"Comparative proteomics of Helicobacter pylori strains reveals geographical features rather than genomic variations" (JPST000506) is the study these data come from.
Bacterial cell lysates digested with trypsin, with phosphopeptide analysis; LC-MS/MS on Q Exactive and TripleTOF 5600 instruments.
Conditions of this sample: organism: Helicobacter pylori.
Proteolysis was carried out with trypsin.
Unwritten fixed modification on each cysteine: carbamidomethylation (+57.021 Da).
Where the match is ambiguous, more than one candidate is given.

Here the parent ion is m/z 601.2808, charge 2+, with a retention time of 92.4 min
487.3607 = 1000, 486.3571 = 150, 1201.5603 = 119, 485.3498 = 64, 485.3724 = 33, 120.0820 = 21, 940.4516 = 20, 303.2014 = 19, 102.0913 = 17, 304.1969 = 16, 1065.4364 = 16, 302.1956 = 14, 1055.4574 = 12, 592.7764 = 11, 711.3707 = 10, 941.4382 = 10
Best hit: FNDNHQEGLK (0.90)
Mods: none; Molecular formula: C51H76N16O18; Error: -4.4 ppm; Intensity explained: 13%; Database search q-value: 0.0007; Source protein: tRNA pseudouridine synthase D (truD, P55985); Species: Helicobacter pylori; Observed mass: 1200.547 Da
Annotation:
487.3607 = 1000 (?), 486.3571 = 150 (?), 1201.5603 = 119 (p), 485.3498 = 64 (?), 485.3724 = 33 (?), 120.0820 = 21 (Imm-F), 940.4516 = 20 (y8), 303.2014 = 19 (?), 102.0913 = 17 (?), 304.1969 = 16 (?), 1065.4364 = 16 (?), 302.1956 = 14 (?), 1055.4574 = 12 (b9), 592.7764 = 11 (p-NH3++), 711.3707 = 10 (y6), 941.4382 = 10 (?)